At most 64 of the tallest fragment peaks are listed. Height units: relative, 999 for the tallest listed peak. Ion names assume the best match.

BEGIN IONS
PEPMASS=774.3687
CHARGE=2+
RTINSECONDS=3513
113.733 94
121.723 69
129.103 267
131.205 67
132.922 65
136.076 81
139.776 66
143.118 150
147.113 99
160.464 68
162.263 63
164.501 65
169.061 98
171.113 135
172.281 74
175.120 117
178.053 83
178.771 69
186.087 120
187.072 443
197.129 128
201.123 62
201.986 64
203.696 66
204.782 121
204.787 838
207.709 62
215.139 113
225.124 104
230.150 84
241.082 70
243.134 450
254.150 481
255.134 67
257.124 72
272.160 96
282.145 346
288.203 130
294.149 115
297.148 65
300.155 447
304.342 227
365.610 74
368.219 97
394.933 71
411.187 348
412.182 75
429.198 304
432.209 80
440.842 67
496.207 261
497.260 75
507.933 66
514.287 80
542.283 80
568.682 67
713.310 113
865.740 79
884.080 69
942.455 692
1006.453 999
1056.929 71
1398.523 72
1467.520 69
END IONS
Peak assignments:
- y1 +K, 147.113
- y2 +M[Oxidation], 294.149
- y4 +SD, 496.207
- y9, 1006.453
- b2 +EG, 187.072
- b3 +I, 300.155
- b4 +E, 429.198
- b5 +L, 542.283
- y1-H2O, 129.103
- y2-CH4SO, 230.150
- y4-CH4SO, 432.209
- y9-CH4SO, 942.455
- b2-H2O, 169.061
- b3-H2O, 282.145
- b4-H2O, 411.187
- a3, 272.160
- a5, 514.287
- internal PENA, 412.182
Likeliest peptide: EGIELPENAVSDM[Oxidation]K (99%)
Elemental formula: C64H106N16O26S
Precursor mass error: +2.8 ppm
Share of listed intensity explained: 47%
Backbone bonds with an ion: 7 of 13
Stretches of unproven order: E1-G2, P6-V10, S11-D12

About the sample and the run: Digestion: trypsin. These spectra were measured on Q Exactive.